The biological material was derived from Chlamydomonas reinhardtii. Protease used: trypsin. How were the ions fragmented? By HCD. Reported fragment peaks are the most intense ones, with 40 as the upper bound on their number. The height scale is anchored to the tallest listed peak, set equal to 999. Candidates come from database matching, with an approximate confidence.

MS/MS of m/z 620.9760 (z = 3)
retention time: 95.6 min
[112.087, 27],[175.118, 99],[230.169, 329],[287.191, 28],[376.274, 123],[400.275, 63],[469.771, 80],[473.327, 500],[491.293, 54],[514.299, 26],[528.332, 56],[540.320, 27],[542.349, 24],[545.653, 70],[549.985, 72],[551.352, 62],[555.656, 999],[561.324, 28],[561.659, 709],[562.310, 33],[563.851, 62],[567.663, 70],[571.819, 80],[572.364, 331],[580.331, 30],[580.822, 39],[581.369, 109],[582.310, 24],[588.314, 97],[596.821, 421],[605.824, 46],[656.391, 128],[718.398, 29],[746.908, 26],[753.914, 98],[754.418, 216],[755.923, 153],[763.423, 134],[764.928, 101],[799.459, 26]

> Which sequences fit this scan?
#1 (+229.16)-GLQQGS(+79.97)RANS(+79.97)PK(+229.16)	99%

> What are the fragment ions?
imm(R-17) = 112.087, tag ion = 230.169, b1 = 287.191, y1 = 376.274, b2 = 400.275, b7-98(2+) = 469.771, y2 = 473.327, b3 = 528.332, y3-98 = 542.349, b9-98(2+) = 562.310, precursor-98(3+) = 588.314, b4 = 656.391